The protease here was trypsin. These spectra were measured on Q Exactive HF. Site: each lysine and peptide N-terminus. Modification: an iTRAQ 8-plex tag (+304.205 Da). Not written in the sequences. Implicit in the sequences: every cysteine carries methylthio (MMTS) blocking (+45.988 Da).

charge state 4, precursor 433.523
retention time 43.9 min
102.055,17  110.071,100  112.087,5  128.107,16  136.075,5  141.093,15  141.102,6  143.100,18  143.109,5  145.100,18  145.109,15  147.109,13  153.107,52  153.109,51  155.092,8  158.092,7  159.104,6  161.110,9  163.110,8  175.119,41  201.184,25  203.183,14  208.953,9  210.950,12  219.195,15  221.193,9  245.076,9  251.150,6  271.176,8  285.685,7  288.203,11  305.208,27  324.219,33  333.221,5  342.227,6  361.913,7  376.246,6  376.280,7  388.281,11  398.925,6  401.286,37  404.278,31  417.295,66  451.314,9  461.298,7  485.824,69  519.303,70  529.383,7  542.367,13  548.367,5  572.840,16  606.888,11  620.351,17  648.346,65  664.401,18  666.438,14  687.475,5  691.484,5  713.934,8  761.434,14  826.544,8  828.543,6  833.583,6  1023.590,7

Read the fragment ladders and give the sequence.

The precursor sits at m/z 433.523 with charge 4+, so the neutral mass is 1730.063 Da.

y fragments, read from the C-terminus, starting with one water and one proton (19.018):
y1 175.119: +156.101 = R
y2 288.203: +113.084 = L/I
y3 401.286: +113.083 = L/I
y4 833.583: +432.297 = K(+304.21)
Intact peptide (MH+) less the final y ion: 897.49 = a stretch of undetermined residues

b ladder (N-terminus first), start = proton (1.007):
b1 404.278: +403.271 = V with the terminal +304.21
b2 519.303: +115.025 = D
b3 648.346: +129.043 = E
b4 761.434: +113.088 = L/I

Across the two ladders, b 761.434 to the complement of y 833.583: 137.06 = H

VDEIHKILR matches; calculated mass 1730.066 Da. The mass differences alone cannot distinguish L from I.

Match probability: 0.99
Peak labels: [(110.071, "immonium H"), (519.303, "b2"), (485.824, "y5^2"), (417.295, "y4^2"), (648.346, "b3"), (175.119, "y1"), (401.286, "y3"), (324.219, "y5^3"), (404.278, "b1"), (664.401, "y8^2"), (102.055, "immonium E"), (620.351, "a3"), (761.434, "b4"), (542.367, "y6^2"), (288.203, "y2"), (606.888, "y7^2"), (245.076, "internal DE"), (271.176, "y2-NH3"), (713.934, "b7-NH3^2"), (376.280, "a1"), (158.092, "y1-NH3"), (361.913, "y6^3"), (833.583, "y4"), (251.150, "internal IH"), (112.087, "immonium R-NH3")]